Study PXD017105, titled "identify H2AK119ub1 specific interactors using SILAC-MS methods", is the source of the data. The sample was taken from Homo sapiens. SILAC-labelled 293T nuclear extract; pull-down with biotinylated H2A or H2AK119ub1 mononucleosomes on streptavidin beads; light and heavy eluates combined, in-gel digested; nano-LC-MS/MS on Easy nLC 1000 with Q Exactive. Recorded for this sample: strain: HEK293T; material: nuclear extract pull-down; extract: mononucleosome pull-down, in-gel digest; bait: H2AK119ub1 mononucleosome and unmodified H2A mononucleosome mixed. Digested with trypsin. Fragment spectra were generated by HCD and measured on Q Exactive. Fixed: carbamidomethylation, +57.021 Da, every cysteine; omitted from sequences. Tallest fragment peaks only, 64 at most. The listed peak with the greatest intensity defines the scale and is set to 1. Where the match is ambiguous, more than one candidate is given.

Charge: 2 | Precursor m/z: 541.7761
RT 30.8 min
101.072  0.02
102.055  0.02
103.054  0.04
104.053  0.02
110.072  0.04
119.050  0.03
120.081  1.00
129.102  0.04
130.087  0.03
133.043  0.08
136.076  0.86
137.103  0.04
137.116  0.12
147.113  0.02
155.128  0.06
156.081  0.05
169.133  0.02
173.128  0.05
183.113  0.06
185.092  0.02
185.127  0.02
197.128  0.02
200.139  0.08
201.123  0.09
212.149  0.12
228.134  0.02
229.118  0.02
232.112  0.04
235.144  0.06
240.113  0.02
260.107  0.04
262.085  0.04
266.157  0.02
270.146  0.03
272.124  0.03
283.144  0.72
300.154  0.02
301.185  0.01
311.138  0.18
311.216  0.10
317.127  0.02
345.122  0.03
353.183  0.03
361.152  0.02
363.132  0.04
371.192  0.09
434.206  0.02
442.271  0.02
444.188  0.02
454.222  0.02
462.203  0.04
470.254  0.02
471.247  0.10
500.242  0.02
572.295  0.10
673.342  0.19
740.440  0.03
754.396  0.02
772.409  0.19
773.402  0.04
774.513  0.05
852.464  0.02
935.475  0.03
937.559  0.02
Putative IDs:
- FYVTTCVGK[Label:13C(6)15N(2)], 99%
PTMs: a heavy SILAC label on K9; Elemental formula: C43[13C]6H75N9[15N]2O14S; Precursor mass error: +1.7 ppm; Matched intensity: 80%; Cleavages seen: 8 of 8; Protein's organism: Homo sapiens; Neutral mass: 1081.538 Da; Residues the ladder does not order: none
Annotation: imm(F) (120.081), imm(Y) (136.076), a2 (283.144), y6 (673.342), y7 (772.409), b2 (311.138), y1-H2O (137.116), y2 (212.149), y4 (471.247), y5 (572.295), y3 (311.216), int VT (201.123), imm(C(cam)) (133.043), y1 (155.128), int VT-H2O (183.113), int VT-CO (173.128), int VTTC (462.203), int TC (262.085), int CV (260.107), int TTC (363.132), int CV-CO (232.112), int TTC-H2O (345.122), y8 (935.475), int CVG (317.127), y7-H2O (754.396), int TCV (361.152), y4-NH3 (454.222)